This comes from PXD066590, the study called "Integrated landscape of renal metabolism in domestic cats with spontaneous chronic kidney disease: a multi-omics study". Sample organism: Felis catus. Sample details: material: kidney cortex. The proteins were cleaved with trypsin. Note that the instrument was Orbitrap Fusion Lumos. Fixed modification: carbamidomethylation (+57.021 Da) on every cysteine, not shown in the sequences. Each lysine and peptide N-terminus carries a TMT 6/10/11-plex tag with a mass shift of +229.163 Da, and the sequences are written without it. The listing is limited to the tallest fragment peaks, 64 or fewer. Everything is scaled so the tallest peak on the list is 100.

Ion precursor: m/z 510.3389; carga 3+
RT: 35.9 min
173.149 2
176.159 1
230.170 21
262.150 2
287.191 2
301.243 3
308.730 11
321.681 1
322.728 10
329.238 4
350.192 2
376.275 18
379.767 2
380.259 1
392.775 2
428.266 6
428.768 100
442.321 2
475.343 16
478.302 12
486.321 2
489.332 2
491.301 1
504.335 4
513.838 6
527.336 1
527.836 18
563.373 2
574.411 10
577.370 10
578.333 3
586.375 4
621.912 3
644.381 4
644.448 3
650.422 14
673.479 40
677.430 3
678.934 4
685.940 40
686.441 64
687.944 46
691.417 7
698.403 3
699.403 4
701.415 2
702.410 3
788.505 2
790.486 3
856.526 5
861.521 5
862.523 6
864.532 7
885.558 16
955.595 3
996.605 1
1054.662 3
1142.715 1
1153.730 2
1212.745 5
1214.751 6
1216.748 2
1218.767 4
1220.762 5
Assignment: GKPDVVVK, very high, 99%
PTMs: only the fixed ones; Calculated mass: 1527.9957 Da; Error: -0.5 ppm; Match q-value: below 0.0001; Source protein: Acetyl-CoA acetyltransferase, mitochondrial (ACAT1, A0ABI7XE45); Species: Felis catus; Precursor neutral mass: 1527.995 Da
Identified fragments: 376.275 is y1, 475.343 is y2, 574.411 is y3, 673.479 is y4, 788.505 is y5, 885.558 is y6, 621.912 is y7++, 287.191 is b1, 644.448 is b2, 322.728 is b2++, 856.526 is b4, 428.768 is b4++, 955.595 is b5, 478.302 is b5++, 1054.662 is b6, 527.836 is b6++, 1153.730 is b7, 577.370 is b7++, 504.335 is parent-H2O+++, 230.170 is intact tag